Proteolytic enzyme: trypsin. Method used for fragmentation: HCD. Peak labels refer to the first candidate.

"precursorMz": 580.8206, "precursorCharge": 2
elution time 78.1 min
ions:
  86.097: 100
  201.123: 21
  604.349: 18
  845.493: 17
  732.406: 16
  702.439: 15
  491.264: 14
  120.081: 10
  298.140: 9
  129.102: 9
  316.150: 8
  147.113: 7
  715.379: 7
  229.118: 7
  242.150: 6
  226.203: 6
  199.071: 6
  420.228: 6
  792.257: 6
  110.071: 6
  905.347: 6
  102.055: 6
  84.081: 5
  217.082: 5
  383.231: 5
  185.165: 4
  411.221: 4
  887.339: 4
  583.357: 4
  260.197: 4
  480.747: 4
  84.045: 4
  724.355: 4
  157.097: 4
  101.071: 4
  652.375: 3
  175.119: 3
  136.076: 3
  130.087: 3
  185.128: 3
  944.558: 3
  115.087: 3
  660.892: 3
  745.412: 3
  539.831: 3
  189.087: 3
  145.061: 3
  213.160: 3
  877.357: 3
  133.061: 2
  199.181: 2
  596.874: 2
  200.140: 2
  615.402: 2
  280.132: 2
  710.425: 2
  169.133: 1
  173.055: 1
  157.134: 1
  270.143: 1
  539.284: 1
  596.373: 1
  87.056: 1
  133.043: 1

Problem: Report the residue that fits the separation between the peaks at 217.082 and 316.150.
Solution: Observed difference: 99.068. Matching residue: valine (V). Residue mass: 99.068.

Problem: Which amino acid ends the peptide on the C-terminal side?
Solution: Lysine (K).

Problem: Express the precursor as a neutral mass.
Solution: 1159.627 Da. Working: subtract the proton mass 1.00728 from the m/z, then multiply by 2.

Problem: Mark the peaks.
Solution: y1 +K = 147.113, y2 +L = 260.197, y3 +C[+57.0215] = 420.228, y4 +A = 491.264, y5 +L = 604.349, y6 +Q = 732.406, y7 +L = 845.493, y8 +V = 944.558, b2 +ES = 217.082, b3 +V = 316.150, y1-H2O = 129.102, y1-NH3 = 130.087, y6-NH3 = 715.379, b2-H2O = 199.071, b3-H2O = 298.140, b4-H2O = 411.221, b5-H2O = 539.284, a1 = 102.055, a2 = 189.087, int(LA-CO) = 157.134, int(LA) = 185.128, int(VL-CO) = 185.165, int(VL) = 213.160, int(LQ) = 242.150, immonium E-H2O = 84.045, immonium K-NH3 = 84.081, immonium L/I = 86.097, immonium Q = 101.071, immonium C(cam) = 133.043

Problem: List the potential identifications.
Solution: ESVLQLAC[+57.0215]LK
P(correct): 0.99

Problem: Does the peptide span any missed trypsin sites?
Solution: No, none.

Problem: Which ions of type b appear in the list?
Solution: b2 and b3.

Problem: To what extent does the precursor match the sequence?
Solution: Error in ppm: -0.4 (calculated m/z 580.8208).